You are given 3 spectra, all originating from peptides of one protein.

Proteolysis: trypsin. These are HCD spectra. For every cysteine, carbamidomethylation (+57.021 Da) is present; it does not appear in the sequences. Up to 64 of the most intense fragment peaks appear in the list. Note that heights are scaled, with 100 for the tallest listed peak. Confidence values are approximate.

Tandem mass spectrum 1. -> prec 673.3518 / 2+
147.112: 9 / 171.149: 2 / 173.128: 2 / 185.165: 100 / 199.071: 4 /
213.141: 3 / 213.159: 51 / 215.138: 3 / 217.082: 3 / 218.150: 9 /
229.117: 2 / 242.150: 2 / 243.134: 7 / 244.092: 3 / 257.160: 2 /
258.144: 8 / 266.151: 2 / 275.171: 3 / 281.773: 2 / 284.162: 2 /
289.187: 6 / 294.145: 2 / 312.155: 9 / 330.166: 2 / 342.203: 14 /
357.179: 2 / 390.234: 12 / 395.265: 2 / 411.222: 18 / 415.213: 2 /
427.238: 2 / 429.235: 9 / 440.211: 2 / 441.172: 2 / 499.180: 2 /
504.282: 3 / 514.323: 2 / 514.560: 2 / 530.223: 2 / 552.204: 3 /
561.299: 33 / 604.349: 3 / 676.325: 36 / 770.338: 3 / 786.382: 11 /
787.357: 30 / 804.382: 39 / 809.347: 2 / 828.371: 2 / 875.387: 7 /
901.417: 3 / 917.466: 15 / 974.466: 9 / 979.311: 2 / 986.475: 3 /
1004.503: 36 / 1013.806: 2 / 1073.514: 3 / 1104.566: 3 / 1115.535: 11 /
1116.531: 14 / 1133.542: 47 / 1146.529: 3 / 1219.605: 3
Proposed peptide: VIESIQDGNTAAK (confidence 99%)
Peak annotations: y1 at 147.11, y2 at 218.15, y3 at 289.19, y4 at 390.23, y5 at 504.28, y6 at 561.30, y7 at 676.33, y8 at 804.38, y9 at 917.47, y10 at 1004.50, y11 at 1133.54, b2 at 213.16, b3 at 342.20, b4 at 429.24, y8-NH3 at 787.36, y11-H2O at 1115.54, b4-H2O at 411.22, a2 at 185.17, int(ES-H2O) at 199.07, int(IE-CO) at 215.14, int(ES) at 217.08, int(IQ) at 242.15, int(IE) at 243.13, int(QD) at 244.09, int(IES-H2O) at 312.16, int(IES) at 330.17, int(IQD) at 357.18, y11-H2O M+1 at 1116.53

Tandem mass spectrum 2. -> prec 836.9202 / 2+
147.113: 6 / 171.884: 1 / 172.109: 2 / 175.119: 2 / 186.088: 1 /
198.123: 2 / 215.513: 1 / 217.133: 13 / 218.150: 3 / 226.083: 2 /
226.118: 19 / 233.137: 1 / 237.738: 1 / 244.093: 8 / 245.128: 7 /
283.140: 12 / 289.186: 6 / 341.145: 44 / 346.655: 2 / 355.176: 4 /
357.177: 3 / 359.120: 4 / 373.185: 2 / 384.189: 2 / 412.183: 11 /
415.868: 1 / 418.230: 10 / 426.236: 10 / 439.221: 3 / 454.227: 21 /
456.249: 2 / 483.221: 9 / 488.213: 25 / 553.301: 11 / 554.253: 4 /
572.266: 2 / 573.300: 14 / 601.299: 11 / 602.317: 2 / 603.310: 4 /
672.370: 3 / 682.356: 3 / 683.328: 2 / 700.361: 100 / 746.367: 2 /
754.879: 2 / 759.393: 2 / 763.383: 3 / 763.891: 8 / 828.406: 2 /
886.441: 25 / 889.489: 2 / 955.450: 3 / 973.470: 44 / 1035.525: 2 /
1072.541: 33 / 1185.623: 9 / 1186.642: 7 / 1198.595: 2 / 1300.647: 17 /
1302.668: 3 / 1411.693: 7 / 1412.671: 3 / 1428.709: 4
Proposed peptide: FPQDIVSWPGQEAAK (confidence 99%)
Peak annotations: y1 at 147.11, y2 at 218.15, y3 at 289.19, y4 at 418.23, y6 at 603.31, y8 at 886.44, y10 at 1072.54, y11 at 1185.62, y12 at 1300.65, y13 at 1428.71, y14++ at 763.38, b2 at 245.13, b3 at 373.19, b4 at 488.21, b5 at 601.30, b6 at 700.36, b8 at 973.47, y13-NH3 at 1411.69, y14-NH3++ at 754.88, b3-H2O at 355.18, b6-H2O at 682.36, a2 at 217.13, a5 at 573.30, a6 at 672.37, prec-NH3++ at 828.41, int(GQ) at 186.09, int(PQ-CO) at 198.12, int(PQ) at 226.12, int(QD) at 244.09, int(PGQ) at 283.14, int(PQD) at 341.15, int(QDI) at 357.18, int(PGQE) at 412.18, int(PQDI) at 454.23, int(PGQEA) at 483.22, int(PQDIV) at 553.30, int(PGQEAA) at 554.25

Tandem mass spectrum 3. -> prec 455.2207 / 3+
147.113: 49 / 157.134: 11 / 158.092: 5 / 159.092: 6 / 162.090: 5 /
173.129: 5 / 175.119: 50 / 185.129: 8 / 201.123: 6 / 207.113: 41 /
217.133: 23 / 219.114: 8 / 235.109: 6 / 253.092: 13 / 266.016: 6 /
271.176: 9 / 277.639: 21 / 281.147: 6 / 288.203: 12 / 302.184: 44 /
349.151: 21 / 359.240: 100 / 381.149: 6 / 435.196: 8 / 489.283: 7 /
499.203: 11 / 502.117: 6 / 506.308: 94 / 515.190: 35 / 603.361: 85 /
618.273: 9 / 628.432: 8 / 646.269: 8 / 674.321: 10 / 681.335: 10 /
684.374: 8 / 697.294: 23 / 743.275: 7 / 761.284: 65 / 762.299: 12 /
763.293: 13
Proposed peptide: M[Oxidation]VHDFDPFALR (confidence 99%)
Peak annotations: y1 at 175.12, y2 at 288.20, y3 at 359.24, y4 at 506.31, y5 at 603.36, y5++ at 302.18, b5 at 646.27, b6 at 761.28, b6++ at 381.15, y1-NH3 at 158.09, y2-NH3 at 271.18, y4-NH3 at 489.28, b4-CH4SO at 435.20, b6-CH4SO at 697.29, b6-H2O at 743.28, a2 at 219.11, a5 at 618.27, int(AL-CO) at 157.13, int(AL) at 185.13, int(HD) at 253.09, int(HDFD) at 515.19

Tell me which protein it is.
Phosphatidylglycerol--prolipoprotein diacylglyceryl transferase (lgt, P60967, Bdellovibrio bacteriovorus).

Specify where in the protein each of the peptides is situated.
MVHDFDPFALR (1-11), FPQDIVSWPGQEAAK (167-181), VIESIQDGNTAAK (223-235).

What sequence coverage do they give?
Sequence coverage is 11% (39 of 352 residues).